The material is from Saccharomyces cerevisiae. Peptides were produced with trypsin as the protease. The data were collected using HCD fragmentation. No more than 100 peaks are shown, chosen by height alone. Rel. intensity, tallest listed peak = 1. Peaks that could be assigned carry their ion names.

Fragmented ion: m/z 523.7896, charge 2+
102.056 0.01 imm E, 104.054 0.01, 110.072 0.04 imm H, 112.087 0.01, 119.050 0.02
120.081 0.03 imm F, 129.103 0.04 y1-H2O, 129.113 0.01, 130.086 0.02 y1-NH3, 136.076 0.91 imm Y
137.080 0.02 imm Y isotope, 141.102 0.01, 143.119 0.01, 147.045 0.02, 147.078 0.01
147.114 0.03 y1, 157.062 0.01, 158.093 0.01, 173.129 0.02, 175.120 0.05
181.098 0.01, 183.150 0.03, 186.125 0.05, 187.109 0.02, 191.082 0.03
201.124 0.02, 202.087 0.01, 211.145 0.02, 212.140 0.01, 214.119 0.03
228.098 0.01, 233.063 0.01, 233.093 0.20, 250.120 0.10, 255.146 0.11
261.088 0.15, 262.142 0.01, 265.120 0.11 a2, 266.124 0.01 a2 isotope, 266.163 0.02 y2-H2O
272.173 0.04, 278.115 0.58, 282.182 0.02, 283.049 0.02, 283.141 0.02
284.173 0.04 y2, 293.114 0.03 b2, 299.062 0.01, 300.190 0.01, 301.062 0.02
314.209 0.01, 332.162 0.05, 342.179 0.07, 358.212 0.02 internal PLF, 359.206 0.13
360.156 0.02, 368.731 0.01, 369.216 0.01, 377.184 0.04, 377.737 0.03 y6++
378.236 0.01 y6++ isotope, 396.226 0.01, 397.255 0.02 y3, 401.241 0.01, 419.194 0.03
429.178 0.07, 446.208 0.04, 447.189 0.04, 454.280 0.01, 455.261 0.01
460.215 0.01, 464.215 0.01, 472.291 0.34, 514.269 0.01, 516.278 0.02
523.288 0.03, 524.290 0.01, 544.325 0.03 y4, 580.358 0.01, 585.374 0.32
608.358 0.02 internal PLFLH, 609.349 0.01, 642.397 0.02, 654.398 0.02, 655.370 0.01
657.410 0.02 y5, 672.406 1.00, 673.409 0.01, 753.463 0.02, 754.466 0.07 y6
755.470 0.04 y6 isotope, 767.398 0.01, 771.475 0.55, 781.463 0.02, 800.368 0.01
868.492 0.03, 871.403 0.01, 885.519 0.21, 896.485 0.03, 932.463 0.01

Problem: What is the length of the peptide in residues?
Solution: A total of 8 residues.

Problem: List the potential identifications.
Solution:
1. YEPLFLHK, probability 0.99

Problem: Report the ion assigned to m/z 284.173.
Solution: The annotation at m/z 284.173 is y2, which stands for the last 2 residues (HK), charge 1+.

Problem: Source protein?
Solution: Sorting assembly machinery 50 kDa subunit (SAM50, P53969), residues 216 to 223.